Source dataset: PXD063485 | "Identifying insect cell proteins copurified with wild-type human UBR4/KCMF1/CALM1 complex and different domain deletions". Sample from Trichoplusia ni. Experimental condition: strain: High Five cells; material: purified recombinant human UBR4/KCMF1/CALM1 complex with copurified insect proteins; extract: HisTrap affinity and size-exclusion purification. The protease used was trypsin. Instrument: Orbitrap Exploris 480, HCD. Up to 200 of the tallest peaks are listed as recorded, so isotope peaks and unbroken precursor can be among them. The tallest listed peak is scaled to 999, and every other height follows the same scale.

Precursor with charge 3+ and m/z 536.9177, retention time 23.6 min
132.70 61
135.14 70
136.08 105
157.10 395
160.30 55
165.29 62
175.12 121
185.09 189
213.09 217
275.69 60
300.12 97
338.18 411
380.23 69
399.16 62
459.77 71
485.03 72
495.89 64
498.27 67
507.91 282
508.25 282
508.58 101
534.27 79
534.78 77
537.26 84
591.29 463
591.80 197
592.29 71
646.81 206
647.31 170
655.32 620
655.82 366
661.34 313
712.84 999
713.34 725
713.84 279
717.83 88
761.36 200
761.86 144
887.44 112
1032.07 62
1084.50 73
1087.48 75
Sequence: SPDQNYSRPPEYR
Assignment confidence: confident, 99%
Formula: C69H101N21O24
Monoisotopic mass: 1607.7328 Da
Share of listed intensity explained: 87%
Backbone bonds with an ion: 8 of 12
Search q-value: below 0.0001
Species: Trichoplusia ni
Order not shown by the fragments: Y6-R8, P9-E11
Matched peaks:
imm. Y: 136.08
a2: 157.10
y1: 175.12
b2: 185.09
internal PD: 213.09
b3: 300.12
y2: 338.18
y12^3: 507.91
y12^3 M+1: 508.25
y12^3 M+2: 508.58
y8^2: 534.27
y9^2: 591.29
y9^2 M+1: 591.80
y9^2 M+2: 592.29
y10-NH3^2: 646.81
y10-NH3^2 M+1: 647.31
y10^2: 655.32
y10^2 M+1: 655.82
y5: 661.34
y11^2: 712.84
y11^2 M+1: 713.34
y11^2 M+2: 713.84
b12^2: 717.83
y12^2: 761.36
y12^2 M+1: 761.86
y7-NH3: 887.44